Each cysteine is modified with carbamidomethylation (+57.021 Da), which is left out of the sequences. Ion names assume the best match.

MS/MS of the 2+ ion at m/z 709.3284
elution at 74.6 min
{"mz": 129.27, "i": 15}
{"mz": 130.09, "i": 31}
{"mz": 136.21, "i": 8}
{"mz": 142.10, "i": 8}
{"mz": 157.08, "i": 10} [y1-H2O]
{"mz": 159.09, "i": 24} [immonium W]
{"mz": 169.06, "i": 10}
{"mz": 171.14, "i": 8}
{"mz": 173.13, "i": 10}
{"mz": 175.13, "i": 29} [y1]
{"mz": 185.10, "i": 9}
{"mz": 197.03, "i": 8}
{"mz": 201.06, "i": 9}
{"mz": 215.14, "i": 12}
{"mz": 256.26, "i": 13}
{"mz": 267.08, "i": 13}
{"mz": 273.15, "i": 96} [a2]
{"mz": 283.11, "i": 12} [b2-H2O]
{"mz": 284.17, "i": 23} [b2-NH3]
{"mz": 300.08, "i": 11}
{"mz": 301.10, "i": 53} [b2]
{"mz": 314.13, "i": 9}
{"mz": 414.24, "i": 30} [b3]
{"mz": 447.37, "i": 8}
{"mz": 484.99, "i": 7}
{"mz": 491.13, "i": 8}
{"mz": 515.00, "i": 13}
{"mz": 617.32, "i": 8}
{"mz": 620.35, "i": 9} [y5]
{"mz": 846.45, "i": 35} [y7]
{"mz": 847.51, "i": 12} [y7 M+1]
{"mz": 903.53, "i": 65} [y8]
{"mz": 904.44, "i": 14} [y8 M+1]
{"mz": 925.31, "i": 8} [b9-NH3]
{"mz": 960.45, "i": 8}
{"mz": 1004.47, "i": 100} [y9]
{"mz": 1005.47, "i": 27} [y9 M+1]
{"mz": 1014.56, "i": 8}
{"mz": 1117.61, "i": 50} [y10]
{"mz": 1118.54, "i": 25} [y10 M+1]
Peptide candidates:
#1 NWLTGPESGWDR [99%]
Precursor mass error: +0.0 ppm
Intensity explained: 73%
Bond coverage: 6 of 11
Protein: Phosphoribosylaminoimidazole-succinocarboxamide synthase (purC, A0R4I0)
Precursor neutral mass: 1416.642 Da

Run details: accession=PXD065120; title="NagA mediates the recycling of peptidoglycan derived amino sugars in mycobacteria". The origin of the sample is Mycolicibacterium smegmatis. Conditions of this sample: material: whole cells; medium: Middlebrook 7H9; time: mid-exponential phase (OD600 0.8); genotype: nagA deletion mutant. The peptides result from digestion with trypsin. Mass spectrometer used: Orbitrap Fusion. The fragment scans are low resolution (about ±0.5 m/z).